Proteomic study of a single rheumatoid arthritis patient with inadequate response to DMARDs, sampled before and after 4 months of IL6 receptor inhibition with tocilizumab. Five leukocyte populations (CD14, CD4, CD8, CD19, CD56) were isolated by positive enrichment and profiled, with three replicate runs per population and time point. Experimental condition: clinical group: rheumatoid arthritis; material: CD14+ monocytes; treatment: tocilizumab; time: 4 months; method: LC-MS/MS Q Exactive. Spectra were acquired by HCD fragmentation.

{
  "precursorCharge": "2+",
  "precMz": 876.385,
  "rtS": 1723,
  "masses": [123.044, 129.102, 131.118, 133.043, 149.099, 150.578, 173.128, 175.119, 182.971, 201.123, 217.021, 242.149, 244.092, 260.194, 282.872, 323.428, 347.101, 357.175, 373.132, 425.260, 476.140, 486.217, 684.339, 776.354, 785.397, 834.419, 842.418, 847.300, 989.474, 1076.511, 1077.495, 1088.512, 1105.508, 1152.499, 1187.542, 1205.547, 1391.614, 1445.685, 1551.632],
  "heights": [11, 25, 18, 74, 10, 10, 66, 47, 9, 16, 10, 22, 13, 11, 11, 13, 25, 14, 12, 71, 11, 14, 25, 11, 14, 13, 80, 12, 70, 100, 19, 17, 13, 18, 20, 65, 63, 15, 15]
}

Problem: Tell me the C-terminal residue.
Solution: Arginine (R).

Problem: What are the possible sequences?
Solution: SLC[Carbamidomethyl]GEESFGTGSDHIR (almost certain, 99%)

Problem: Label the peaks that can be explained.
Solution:
| m/z | ion |
|---|---|
| 175.119 | y1 |
| 425.260 | y3 |
| 684.339 | y6 |
| 785.397 | y7 |
| 842.418 | y8 |
| 989.474 | y9 |
| 1076.511 | y10 |
| 1205.547 | y11 |
| 1391.614 | y13 |
| 1551.632 | y14 |
| 201.123 | b2 |
| 1187.542 | y11-H2O |
| 173.128 | a2 |
| 347.101 | internal C[Carbamidomethyl]GE |
| 476.140 | internal C[Carbamidomethyl]GEE |
| 133.043 | immonium C(cam) |

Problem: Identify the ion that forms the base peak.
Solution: The ion y10 gives the peak at m/z 1076.511; it corresponds to the last 10 residues (SFGTGSDHIR), charge 1+.

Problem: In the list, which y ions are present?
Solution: y1, y3, y6, y7, y8, y9, y10, y11, y13 and y14.